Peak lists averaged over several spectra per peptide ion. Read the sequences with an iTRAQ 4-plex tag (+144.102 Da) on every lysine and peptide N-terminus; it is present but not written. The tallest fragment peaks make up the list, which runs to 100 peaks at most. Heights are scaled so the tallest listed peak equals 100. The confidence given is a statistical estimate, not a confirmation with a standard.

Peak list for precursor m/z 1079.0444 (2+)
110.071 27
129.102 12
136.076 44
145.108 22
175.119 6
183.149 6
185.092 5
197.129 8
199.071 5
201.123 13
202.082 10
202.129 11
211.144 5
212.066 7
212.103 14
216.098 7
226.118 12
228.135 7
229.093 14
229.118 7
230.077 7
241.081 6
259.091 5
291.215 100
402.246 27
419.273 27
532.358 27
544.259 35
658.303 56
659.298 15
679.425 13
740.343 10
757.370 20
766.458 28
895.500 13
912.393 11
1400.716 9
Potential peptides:
1. GNNNNVGDSFVESFLQK (99%)
Mods: only the fixed ones
Elemental formula: C88[13C]6H145N25[15N]2O31
Calculated monoisotopic mass: 2156.0742 Da
Share of listed intensity explained: 70%
Cleavages seen: 10 of 16
Annotated peaks: 291.215 y1 +K | 419.273 y2 +Q | 532.358 y3 +L | 679.425 y4 +F | 766.458 y5 +S | 895.500 y6 +E | 1400.716 y11 | 202.129 b1 +G | 544.259 b4 +NNN | 658.303 b5 +N | 757.370 b6 +V | 402.246 y2-NH3 | 740.343 b6-NH3 | 912.393 b8-NH3 | 201.123 VE-CO internal | 229.093 NN internal | 229.118 VE internal | 145.108 intact tag | 659.298 b5 isotope

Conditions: Sample source (organism): Plasmodium falciparum. The experiment used HCD for fragmentation.